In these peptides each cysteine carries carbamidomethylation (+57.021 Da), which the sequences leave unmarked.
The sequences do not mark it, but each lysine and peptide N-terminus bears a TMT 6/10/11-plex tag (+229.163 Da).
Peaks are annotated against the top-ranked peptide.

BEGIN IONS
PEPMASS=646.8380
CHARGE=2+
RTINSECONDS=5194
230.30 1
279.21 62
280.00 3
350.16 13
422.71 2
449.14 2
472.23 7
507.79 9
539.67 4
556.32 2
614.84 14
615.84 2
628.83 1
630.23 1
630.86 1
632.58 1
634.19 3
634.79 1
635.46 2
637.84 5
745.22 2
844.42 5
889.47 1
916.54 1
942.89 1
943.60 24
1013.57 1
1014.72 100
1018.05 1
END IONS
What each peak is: 279.21: y(2) +PY, 350.16: y(3) +A, 844.42: b(6), 943.60: b(7) +V, 1014.72: b(8) +A, 637.84: precursor-H2O^2+
First choice: ATNNDVVAPY
Posterior probability: 99%
Modified residues: only the fixed ones
Formula: C54[13C]4H90N13[15N]O19
Calculated monoisotopic mass: 1291.6611 Da
Precursor error: +0.3 ppm
Bond coverage: 3 of 9
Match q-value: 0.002

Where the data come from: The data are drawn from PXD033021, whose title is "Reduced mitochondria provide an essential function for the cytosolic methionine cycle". Source organism: Paratrimastix pyriformis. Sample details: material: cells; tmt channels: differential centrifugation subcellular fractions (LOPIT). Cleavage enzyme: trypsin. How were the spectra acquired? On Orbitrap Fusion, using CID. Fragment tolerance: 0.5 m/z.